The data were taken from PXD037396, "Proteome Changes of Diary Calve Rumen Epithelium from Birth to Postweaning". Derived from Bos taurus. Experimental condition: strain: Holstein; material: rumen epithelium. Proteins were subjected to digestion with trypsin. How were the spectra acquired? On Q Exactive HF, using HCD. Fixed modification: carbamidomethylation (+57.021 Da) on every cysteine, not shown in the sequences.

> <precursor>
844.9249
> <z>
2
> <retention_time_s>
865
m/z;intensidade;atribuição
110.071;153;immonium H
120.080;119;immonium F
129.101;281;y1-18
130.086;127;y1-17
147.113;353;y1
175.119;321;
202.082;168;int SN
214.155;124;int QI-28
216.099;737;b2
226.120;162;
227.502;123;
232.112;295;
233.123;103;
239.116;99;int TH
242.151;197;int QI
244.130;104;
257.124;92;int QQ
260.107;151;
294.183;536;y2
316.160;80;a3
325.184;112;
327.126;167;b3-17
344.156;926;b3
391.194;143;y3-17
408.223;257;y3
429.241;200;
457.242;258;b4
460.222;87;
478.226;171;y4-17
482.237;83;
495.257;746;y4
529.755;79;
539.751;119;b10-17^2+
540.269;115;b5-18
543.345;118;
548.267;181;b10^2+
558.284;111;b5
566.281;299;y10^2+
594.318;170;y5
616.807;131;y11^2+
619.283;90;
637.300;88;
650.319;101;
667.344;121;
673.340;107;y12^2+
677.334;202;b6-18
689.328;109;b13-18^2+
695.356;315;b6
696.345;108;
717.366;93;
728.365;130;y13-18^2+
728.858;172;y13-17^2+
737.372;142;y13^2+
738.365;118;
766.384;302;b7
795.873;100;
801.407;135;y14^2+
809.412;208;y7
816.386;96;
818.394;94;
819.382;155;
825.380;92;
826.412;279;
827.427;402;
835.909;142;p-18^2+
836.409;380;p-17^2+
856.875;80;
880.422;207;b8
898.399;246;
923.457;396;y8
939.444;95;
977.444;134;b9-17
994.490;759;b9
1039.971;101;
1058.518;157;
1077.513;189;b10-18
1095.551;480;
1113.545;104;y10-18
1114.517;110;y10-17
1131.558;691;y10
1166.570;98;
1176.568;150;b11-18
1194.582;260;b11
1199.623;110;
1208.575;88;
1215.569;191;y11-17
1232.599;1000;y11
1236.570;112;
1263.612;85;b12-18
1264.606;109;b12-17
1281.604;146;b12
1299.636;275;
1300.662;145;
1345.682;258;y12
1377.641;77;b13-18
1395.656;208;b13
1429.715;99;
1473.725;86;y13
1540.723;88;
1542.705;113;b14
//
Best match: SQQITHANNTVSNFK [0.99]
Mods: none
Theoretical neutral mass: 1687.8278 Da
Matched intensity: 71%
Backbone bonds with an ion: 14 of 14
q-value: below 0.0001
From protein: Heat shock protein 105 kDa (HSPH1, Q0IIM3)
Protein positions: 54-68
Species: Bos taurus
Observed mass: 1687.835 Da